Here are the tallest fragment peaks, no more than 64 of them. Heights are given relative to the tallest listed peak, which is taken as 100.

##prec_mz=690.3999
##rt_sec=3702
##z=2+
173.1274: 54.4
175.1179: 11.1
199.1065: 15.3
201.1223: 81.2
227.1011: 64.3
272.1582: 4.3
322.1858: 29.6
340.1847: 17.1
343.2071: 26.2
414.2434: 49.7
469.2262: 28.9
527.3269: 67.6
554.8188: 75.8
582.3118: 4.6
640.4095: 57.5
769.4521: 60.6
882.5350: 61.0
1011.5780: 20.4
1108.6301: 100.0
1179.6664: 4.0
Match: SLAPELEIIAPAR
Estimated probability: 99%
Formula: C62H106N16O19 | Monoisotopic mass: 1378.7820 Da | Cleavages seen: 10 of 12 | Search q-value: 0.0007 | Measured neutral mass: 1378.785 Da | Residues the ladder does not order: S1-L2, P11-A12
Peaks accounted for: 175.1179 = y1, 343.2071 = y3, 414.2434 = y4, 527.3269 = y5, 640.4095 = y6, 769.4521 = y7, 882.5350 = y8, 1011.5780 = y9, 1108.6301 = y10, 554.8188 = y10^2+, 1179.6664 = y11, 201.1223 = b2, 272.1582 = b3, 173.1274 = a2, 199.1065 = internal PE-CO, 227.1011 = internal PE, 340.1847 = internal PEL, 469.2262 = internal PELE, 582.3118 = internal PELEI

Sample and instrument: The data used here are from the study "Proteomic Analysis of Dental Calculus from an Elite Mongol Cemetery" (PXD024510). The sample: organism: Homo sapiens; material: dental calculus (archaeological); extract: SP3 protein extraction, trypsin digest. The proteins were cleaved with trypsin. Instrument = Q Exactive.